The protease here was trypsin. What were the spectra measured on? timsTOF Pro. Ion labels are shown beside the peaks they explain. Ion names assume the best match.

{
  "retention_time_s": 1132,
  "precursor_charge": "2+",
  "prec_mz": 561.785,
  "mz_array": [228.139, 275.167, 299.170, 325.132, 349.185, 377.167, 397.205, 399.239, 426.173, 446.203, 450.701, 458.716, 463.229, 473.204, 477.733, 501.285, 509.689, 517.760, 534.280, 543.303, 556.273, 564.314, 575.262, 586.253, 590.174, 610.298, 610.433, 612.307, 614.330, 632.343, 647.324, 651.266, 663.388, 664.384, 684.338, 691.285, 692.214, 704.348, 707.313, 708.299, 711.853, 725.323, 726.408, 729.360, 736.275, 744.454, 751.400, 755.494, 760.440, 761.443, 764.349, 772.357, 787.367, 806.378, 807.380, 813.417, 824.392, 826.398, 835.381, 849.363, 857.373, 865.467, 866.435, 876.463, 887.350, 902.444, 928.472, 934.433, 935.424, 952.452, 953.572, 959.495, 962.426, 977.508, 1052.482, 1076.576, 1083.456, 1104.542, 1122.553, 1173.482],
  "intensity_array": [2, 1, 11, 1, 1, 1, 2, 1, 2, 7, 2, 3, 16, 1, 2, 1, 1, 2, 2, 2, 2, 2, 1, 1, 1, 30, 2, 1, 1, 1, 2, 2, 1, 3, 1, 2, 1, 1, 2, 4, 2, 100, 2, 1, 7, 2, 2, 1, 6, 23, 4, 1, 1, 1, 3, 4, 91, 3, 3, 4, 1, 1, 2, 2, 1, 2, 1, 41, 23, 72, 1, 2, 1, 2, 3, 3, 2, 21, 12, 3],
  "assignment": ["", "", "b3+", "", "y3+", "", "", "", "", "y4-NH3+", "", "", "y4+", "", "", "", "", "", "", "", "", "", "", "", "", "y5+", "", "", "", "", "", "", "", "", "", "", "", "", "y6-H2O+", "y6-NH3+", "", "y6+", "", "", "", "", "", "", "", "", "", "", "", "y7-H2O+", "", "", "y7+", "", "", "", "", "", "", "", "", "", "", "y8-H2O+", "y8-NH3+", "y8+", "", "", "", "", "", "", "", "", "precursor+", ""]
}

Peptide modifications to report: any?
No, none to report.

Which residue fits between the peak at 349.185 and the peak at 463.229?
A difference of 114.044 is observed; it matches asparagine (N), residue mass 114.043.

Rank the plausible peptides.
GIQVDFNSSR - very high

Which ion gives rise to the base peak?
m/z 725.323 is identified as y6+, representing the last 6 residues (DFNSSR), charge 1+.

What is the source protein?
Uncharacterized protein (AM587_10010016, A0A0W8C3D3), residues 50 to 59; the same sequence is also encoded elsewhere (other genes: 3).

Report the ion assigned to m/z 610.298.
Peak at m/z 610.298, assigned y5+: the last 5 residues (FNSSR), charge 1+.